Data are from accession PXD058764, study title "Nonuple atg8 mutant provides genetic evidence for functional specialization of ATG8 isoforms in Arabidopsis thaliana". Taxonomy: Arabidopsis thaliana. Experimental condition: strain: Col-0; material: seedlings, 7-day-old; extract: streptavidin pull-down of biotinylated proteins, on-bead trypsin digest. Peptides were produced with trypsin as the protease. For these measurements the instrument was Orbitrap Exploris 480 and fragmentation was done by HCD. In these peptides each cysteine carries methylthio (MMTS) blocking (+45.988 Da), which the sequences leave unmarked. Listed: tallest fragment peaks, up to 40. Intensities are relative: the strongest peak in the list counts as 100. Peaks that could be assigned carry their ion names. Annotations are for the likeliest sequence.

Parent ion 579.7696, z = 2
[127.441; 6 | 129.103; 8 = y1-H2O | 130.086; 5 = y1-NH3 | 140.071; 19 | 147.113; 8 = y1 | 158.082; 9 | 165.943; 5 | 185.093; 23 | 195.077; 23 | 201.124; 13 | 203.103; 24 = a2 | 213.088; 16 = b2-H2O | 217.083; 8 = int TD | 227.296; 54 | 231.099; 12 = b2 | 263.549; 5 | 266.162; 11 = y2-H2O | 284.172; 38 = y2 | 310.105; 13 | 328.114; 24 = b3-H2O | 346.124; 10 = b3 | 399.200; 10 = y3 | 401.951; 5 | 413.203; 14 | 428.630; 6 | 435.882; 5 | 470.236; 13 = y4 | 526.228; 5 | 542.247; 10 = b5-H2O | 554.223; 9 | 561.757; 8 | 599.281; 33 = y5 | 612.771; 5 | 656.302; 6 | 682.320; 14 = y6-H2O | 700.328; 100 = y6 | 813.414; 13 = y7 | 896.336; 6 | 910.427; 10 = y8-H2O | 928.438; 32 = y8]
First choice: ETDITEADHK (99%)
Modified residues: none
Molecular formula: C47H75N13O21
Precursor mass error: +4.0 ppm
Bonds covered: 8 of 9
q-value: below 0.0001
Order taken from the database: E1-T2